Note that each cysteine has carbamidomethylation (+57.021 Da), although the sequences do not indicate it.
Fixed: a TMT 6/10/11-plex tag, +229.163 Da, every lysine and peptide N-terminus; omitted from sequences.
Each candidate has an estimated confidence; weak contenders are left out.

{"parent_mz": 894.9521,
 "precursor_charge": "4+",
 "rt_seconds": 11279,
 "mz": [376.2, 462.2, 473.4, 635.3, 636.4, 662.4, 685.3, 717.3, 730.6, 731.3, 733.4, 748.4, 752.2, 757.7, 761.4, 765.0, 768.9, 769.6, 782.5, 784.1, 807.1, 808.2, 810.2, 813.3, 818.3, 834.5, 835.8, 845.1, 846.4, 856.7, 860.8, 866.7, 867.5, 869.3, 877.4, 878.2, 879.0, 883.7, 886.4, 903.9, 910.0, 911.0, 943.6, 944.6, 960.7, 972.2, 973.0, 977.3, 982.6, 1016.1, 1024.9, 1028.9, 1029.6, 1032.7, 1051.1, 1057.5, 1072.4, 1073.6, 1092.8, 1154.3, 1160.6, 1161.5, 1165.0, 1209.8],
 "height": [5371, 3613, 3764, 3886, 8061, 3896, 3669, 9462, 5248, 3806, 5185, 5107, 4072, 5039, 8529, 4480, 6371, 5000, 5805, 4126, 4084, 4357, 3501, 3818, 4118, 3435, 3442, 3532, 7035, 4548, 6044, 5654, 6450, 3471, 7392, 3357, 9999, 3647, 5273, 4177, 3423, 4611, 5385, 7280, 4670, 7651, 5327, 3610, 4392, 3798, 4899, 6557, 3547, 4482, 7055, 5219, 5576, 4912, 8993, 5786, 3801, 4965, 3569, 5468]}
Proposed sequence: QAGELDESVLELTSQILGANPDFATLWNCR [weak]
Measured neutral mass: 3575.779 Da
Peak identities: y4 at 635.3; y5 +L at 748.4; y18^2 at 1032.7; b16^2 at 972.2; b17^2 +L at 1028.9; b19^2 +GA at 1092.8

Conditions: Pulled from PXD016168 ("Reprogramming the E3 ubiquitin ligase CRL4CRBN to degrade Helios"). Species: Homo sapiens. Sample conditions: run type: fraction series; strain: Jurkat; material: cells; health: T-cell acute lymphoblastic leukemia cell line; time: 4 hours; tmt channels: vehicle (DMSO) x3, ALV1 1 µM, ALV2 1 µM; fraction: 2. The enzyme used for digestion was trypsin. The peptide ions were fragmented by CID; the mass spectrometer was Orbitrap Fusion Lumos. Fragment m/z values are accurate only to about 0.5.